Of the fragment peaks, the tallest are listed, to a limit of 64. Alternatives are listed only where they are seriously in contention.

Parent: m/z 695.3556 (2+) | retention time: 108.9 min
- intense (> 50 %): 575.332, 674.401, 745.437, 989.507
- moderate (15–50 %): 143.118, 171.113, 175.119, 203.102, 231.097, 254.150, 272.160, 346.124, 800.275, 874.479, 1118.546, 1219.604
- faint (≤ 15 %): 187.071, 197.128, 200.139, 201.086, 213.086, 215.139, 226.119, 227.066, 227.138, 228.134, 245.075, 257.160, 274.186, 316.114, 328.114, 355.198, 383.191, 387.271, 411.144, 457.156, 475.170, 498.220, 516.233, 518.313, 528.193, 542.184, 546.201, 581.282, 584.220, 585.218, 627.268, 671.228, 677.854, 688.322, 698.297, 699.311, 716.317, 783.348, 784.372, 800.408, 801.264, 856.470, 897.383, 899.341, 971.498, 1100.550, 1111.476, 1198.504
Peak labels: 143.118 a2, 171.113 b2, 175.119 y1, 197.128 internal LT-H2O, 201.086 internal EA, 203.102 internal TE-CO, 213.086 internal TE-H2O, 215.139 internal LT, 227.066 internal ED-H2O, 228.134 internal AVG, 231.097 internal TE, 245.075 internal ED, 254.150 b3-H2O, 257.160 y2-NH3, 272.160 b3, 274.186 y2, 316.114 internal DEA, 328.114 internal TED-H2O, 346.124 internal TED, 383.191 b4-H2O, 387.271 y3, 475.170 internal TEDE, 498.220 b5-H2O, 516.233 b5, 518.313 y4, 575.332 y5, 674.401 y6, 698.297 b7-H2O, 745.437 y7, 856.470 y8-H2O, 874.479 y8, 971.498 y9-H2O, 989.507 y9, 1118.546 y10, 1219.604 y11
Peptide call: GLTEDEAVGMIVR (confidence 99%)
PTMs: none
Elemental formula: C58H100N16O21S
Matched intensity: 85%
Bonds covered: 11 of 12
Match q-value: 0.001
Neutral mass: 1388.697 Da

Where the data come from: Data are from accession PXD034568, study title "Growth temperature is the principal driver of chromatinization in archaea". Cleavage enzyme: trypsin. The instrument in this experiment was Q Exactive; ions were fragmented by HCD.